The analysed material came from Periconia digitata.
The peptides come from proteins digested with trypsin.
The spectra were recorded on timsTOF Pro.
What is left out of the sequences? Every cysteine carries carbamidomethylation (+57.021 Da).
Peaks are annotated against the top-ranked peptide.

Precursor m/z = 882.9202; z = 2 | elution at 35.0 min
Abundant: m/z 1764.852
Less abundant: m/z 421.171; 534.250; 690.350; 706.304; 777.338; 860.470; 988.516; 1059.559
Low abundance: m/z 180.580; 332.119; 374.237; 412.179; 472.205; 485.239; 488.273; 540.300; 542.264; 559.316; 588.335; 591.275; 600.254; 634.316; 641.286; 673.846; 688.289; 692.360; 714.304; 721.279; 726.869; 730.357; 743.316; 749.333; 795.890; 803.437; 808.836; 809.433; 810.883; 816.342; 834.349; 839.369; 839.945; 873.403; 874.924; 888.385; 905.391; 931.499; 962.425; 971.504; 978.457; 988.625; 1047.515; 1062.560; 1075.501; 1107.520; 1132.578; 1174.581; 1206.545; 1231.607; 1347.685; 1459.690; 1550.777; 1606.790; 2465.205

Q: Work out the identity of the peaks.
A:
* 374.24 = y3 +NLK
* 488.27 = y4 +N
* 559.32 = y5 +A
* 690.35 = y6 +M
* 803.44 = y7 +I
* 860.47 = y8 +G
* 931.50 = y9 +A
* 988.52 = y10 +G
* 1059.56 = y11 +A
* 1174.58 = y12 +D
* 1231.61 = y13 +G
* 730.36 = y15^2 +DL
* 1606.79 = y16 +F
* 421.17 = b4
* 534.25 = b5 +L
* 591.28 = b6 +G
* 706.30 = b7 +D
* 777.34 = b8 +A
* 834.35 = b9 +G
* 905.39 = b10 +A
* 962.43 = b11 +G
* 1075.50 = b12 +I
* 1206.55 = b13 +M
* 971.50 = y10-NH3
* 688.29 = b7-H2O
* 816.34 = b9-H2O
* 1764.85 = parent

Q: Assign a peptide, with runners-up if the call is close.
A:
* SAFDLGDAGAGIMANNLK | high, 99%

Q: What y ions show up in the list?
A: y3, y4, y5, y6, y7, y8, y9, y10, y11, y12, y13, y15 and y16.